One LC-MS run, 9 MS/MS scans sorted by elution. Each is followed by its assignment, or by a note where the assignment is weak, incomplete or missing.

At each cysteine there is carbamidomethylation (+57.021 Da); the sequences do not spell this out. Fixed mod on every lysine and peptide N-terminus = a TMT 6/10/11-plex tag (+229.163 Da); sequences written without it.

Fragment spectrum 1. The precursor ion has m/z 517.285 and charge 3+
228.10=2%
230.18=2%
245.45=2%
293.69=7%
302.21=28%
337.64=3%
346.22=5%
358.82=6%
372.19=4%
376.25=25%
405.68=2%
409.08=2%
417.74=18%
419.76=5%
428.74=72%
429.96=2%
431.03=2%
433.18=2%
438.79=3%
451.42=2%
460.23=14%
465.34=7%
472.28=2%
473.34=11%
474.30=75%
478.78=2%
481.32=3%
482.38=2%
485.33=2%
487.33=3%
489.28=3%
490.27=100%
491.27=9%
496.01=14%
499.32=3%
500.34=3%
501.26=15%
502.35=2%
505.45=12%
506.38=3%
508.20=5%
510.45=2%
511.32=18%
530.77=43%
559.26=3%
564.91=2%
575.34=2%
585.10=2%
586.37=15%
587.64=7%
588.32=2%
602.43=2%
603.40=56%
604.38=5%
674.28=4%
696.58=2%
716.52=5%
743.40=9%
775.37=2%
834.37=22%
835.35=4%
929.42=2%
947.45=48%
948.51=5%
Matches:
* SNQDCIINK | confident
Calculated mass: 1548.8336 Da | Share of listed intensity explained: 68% | Source protein: Nuclear receptor subfamily 2 group C member 2 (NR2C2, P49116)
Interpreted peaks: 302.21 = y3 2+; 337.64 = b4 2+; 358.82 = y4 2+; 376.25 = y1; 417.74 = b5 2+; 438.79 = y5 2+; 472.28 = y2-H2O; 473.34 = y2-NH3; 474.30 = b6 2+; 490.27 = y2; 491.27 = y2 isotope; 511.32 = parent-H2O 3+; 530.77 = b7 2+; 559.26 = b3; 586.37 = y3-NH3; 603.40 = y3; 604.38 = y3 isotope; 674.28 = b4; 716.52 = y4; 834.37 = b5; 835.35 = b5 isotope; 929.42 = b6-H2O; 947.45 = b6; 948.51 = b6 isotope

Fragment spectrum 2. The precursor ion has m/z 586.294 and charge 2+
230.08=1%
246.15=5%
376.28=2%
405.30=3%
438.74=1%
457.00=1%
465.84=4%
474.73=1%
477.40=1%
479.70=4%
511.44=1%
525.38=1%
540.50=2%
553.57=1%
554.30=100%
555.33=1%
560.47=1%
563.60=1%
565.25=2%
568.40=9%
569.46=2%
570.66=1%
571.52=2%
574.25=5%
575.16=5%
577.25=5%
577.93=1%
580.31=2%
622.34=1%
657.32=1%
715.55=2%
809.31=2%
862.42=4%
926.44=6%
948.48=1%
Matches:
* LCFM[Oxidation]EAR | possible
Interpreted peaks: 246.15 = y2; 577.25 = parent-H2O 2+; 926.44 = b5

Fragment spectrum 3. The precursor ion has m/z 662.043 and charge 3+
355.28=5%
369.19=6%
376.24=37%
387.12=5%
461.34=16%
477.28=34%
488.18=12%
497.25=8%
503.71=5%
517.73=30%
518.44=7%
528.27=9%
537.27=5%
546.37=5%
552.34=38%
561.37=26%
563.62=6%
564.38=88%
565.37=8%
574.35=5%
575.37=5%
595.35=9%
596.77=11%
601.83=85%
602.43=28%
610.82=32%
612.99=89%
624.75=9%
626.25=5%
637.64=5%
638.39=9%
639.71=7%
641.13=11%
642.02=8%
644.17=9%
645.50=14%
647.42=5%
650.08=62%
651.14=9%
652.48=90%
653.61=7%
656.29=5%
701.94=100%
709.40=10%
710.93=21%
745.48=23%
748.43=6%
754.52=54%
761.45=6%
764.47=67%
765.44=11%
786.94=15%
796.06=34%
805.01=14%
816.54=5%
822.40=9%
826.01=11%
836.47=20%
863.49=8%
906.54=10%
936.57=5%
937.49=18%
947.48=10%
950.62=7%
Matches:
* VEHNPDLSVTVSTK | confident
Calculated mass: 1983.1043 Da | Share of listed intensity explained: 48% | Source protein: Probable helicase with zinc finger domain (HELZ, P42694)
Interpreted peaks: 355.28 = b4 2+; 376.24 = y1; 461.34 = b6 2+; 477.28 = y2; 517.73 = b7 2+; 546.37 = y3-H2O; 561.37 = b8 2+; 564.38 = y3; 565.37 = y3 isotope; 595.35 = b3; 610.82 = b9 2+; 638.39 = y10 2+; 652.48 = b10-H2O 2+; 709.40 = b4; 710.93 = b11 2+; 745.48 = b12-H2O 2+; 754.52 = b12 2+; 764.47 = y5; 765.44 = y5 isotope; 796.06 = b13-H2O 2+; 805.01 = b13 2+; 863.49 = y6; 950.62 = y7

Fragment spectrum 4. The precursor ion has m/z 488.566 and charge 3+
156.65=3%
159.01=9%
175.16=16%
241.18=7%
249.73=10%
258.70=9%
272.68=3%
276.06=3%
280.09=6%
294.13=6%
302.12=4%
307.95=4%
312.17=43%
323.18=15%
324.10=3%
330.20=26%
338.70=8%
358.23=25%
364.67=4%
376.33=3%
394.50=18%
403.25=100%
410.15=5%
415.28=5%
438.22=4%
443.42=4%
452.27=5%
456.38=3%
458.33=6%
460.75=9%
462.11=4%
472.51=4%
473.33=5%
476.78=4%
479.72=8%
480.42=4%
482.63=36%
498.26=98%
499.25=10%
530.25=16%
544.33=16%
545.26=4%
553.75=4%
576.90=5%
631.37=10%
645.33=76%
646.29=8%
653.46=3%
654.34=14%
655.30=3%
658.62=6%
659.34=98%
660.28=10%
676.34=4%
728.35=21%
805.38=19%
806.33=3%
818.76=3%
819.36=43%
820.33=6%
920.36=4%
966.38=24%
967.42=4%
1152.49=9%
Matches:
* QWDCFWHR | confident
Calculated mass: 1462.6767 Da | Share of listed intensity explained: 78% | Source protein: Up-regulator of cell proliferation (URGCP, Q8TCY9)
Interpreted peaks: 156.65 = y2 2+; 159.01 = immonium W; 175.16 = y1; 249.73 = y3 2+; 294.13 = y2-H2O; 312.17 = y2; 323.18 = y4 2+; 330.20 = a1; 358.23 = b1; 403.25 = y5 2+; 410.15 = b4 2+; 460.75 = y6 2+; 482.63 = parent-H2O 3+; 498.26 = y3; 499.25 = y3 isotope; 544.33 = b2; 545.26 = b2 isotope; 553.75 = y7 2+; 576.90 = b6 2+; 631.37 = a3; 645.33 = y4 or b7 2+; 659.34 = b3; 660.28 = b3 isotope; 805.38 = y5; 806.33 = y5 isotope; 819.36 = b4; 820.33 = b4 isotope; 920.36 = y6; 966.38 = b5; 967.42 = b5 isotope; 1152.49 = b6

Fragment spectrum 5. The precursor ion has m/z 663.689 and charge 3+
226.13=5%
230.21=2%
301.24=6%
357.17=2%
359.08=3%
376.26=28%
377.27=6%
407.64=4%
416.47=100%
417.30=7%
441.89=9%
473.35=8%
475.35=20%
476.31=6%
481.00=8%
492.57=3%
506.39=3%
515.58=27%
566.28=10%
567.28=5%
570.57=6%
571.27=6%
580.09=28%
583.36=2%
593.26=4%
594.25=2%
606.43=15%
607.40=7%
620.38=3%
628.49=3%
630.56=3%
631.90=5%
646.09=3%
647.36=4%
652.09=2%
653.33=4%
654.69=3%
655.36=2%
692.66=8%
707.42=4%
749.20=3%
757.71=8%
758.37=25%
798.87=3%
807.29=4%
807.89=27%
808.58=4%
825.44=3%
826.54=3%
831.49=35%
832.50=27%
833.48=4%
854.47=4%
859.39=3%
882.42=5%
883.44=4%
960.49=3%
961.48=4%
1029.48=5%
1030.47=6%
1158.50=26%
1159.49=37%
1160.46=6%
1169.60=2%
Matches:
* APPASGDGFEPQMVK | confident
Calculated mass: 1988.0443 Da | Share of listed intensity explained: 60% | Source protein: Trafficking protein particle complex subunit 12 (TRAPPC12, Q8WVT3)
Interpreted peaks: 301.24 = b1; 376.26 = y1; 377.27 = y1 isotope; 416.47 = y5 2+; 441.89 = b8 2+; 475.35 = y2; 476.31 = y2 isotope; 515.58 = b9 2+; 566.28 = b4; 580.09 = b10 2+; 606.43 = y3; 607.40 = y3 isotope; 653.33 = b5; 692.66 = b12 2+; 807.89 = b14 2+; 825.44 = b7; 831.49 = y5; 882.42 = b8; 960.49 = y6; 1029.48 = b9; 1158.50 = b10

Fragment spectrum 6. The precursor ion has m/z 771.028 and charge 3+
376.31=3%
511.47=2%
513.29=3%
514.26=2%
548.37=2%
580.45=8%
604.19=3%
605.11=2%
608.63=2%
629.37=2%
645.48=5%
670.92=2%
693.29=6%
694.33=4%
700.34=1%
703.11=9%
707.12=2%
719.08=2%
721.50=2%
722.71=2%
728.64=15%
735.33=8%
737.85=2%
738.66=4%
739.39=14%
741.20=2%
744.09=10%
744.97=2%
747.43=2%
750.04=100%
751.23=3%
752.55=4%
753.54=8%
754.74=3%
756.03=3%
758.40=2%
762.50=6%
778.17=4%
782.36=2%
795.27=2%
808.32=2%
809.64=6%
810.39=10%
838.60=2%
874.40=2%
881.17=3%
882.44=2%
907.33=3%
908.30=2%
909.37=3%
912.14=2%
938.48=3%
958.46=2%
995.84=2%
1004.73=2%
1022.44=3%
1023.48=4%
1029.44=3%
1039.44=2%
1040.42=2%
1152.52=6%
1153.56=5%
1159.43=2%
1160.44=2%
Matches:
* EM[Oxidation]FEVTGLHDVDQGWM[Oxidation]R | confident
Calculated mass: 2310.0612 Da | Share of listed intensity explained: 15% | Source protein: Chitinase domain-containing protein 1 (CHID1, Q9BWS9)
Interpreted peaks: 580.45 = y9 2+; 645.48 = b9 2+; 693.29 = y5; 703.11 = b10 2+; 752.55 = b11 2+; 782.36 = b4; 808.32 = y6; 907.33 = y7; 1022.44 = y8; 1039.44 = b7; 1152.52 = b8; 1159.43 = y9

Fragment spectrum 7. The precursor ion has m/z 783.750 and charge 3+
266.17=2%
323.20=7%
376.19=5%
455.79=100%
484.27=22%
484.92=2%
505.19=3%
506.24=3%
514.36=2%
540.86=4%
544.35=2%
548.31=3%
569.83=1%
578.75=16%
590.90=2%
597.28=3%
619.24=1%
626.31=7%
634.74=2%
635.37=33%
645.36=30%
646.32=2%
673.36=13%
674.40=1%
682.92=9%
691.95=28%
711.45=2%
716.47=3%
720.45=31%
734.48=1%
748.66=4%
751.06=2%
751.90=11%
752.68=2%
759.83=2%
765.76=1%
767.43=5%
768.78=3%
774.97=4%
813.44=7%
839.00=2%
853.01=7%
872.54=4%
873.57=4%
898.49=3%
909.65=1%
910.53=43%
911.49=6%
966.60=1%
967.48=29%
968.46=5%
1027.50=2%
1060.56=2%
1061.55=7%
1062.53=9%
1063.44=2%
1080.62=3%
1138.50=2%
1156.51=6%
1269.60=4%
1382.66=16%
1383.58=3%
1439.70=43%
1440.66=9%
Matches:
* GGAEEPGAEELLGPPAPGDK | confident
Calculated mass: 2348.2266 Da | Share of listed intensity explained: 87% | Source protein: Motor neuron and pancreas homeobox protein 1 (MNX1, P50219)
Interpreted peaks: 323.20 = y4 2+; 376.19 = y1; 455.79 = y7 2+; 484.27 = y8 2+; 540.86 = y9 2+; 548.31 = y3; 578.75 = b10 2+; 597.28 = y10 2+; 626.31 = b11-H2O 2+; 635.37 = b11 2+; 645.36 = y4; 646.32 = y4 isotope; 673.36 = b5; 674.40 = b5 isotope; 682.92 = b12-H2O 2+; 691.95 = b12 2+; 711.45 = b13-H2O 2+; 716.47 = y5; 720.45 = b13 2+; 768.78 = b14 2+; 813.44 = y6; 853.01 = b16 2+; 898.49 = b8; 910.53 = y7; 911.49 = y7 isotope; 967.48 = y8; 968.46 = y8 isotope; 1027.50 = b9; 1062.53 = y9-H2O; 1063.44 = y9-H2O isotope; 1080.62 = y9; 1156.51 = b10; 1269.60 = b11; 1382.66 = b12; 1383.58 = b12 isotope; 1439.70 = b13; 1440.66 = b13 isotope

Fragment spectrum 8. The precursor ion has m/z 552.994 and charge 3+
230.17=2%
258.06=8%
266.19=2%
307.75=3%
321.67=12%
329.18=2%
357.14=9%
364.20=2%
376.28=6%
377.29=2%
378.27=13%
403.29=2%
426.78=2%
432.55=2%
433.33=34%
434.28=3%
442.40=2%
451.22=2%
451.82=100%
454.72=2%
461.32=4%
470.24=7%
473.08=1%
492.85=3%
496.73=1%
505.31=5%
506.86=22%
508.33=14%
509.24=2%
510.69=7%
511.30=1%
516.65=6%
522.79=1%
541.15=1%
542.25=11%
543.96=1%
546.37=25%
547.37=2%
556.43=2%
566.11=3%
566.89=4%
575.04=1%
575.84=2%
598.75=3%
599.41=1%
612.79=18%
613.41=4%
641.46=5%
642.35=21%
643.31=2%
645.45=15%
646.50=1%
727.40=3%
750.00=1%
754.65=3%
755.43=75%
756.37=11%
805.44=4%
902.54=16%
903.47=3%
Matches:
* FQHLPCVLGK | confident
Calculated mass: 1655.9587 Da | Share of listed intensity explained: 78% | Source protein: E3 ubiquitin-protein ligase TRIM4 (TRIM4, Q9C037)
Interpreted peaks: 321.67 = b3 2+; 376.28 = y1; 378.27 = b4 2+; 426.78 = b5 2+; 433.33 = y2; 434.28 = y2 isotope; 451.82 = y6 2+; 505.31 = b2; 506.86 = b6 2+; 508.33 = y7 2+; 546.37 = y3; 547.37 = y3 isotope; 556.43 = b7 2+; 612.79 = b8 2+; 642.35 = b3; 643.31 = b3 isotope; 645.45 = y4; 646.50 = y4 isotope; 727.40 = a4; 755.43 = b4; 756.37 = b4 isotope; 805.44 = y5; 902.54 = y6; 903.47 = y6 isotope

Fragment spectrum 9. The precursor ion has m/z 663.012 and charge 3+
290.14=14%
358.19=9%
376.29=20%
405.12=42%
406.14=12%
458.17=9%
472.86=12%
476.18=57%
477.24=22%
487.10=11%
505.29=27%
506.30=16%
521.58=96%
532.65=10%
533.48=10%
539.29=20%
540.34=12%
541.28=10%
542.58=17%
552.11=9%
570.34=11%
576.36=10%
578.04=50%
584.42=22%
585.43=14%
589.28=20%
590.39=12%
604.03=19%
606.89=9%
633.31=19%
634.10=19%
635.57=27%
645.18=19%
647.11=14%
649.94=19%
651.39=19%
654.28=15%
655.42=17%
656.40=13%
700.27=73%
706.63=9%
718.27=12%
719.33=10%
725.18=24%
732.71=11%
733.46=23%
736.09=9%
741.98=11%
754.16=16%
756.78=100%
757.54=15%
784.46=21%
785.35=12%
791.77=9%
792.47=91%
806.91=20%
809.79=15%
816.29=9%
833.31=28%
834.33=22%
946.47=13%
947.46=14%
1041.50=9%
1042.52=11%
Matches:
* QLLAEQELDELADDR | confident
Calculated mass: 1986.0109 Da | Share of listed intensity explained: 49% | Source protein: Isoform C of Syntaxin-16 (STX16, O14662-3)
Interpreted peaks: 290.14 = y2; 358.19 = b1; 405.12 = y3; 406.14 = y3 isotope; 458.17 = y4-H2O; 476.18 = y4; 477.24 = y4 isotope; 521.58 = b7 2+; 578.04 = b8 2+; 584.42 = b3; 589.28 = y5; 635.57 = b9 2+; 655.42 = b4; 700.27 = b10 2+ or y6-H2O; 718.27 = y6; 756.78 = b11 2+; 784.46 = b5; 785.35 = b5 isotope; 833.31 = y7; 946.47 = y8; 1041.50 = b7

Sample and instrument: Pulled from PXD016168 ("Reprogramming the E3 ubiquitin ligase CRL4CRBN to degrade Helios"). The sample material stems from Homo sapiens. Sample details: run type: fraction series; strain: Jurkat; material: cells; health: T-cell acute lymphoblastic leukemia cell line; time: 4 hours; tmt channels: vehicle (DMSO) x3, ALV1 1 µM, ALV2 1 µM; fraction: 4. Digestion was done with trypsin. Tandem mass spectra were obtained on Orbitrap Fusion Lumos by means of CID fragmentation. Fragment tolerance: 0.5 m/z.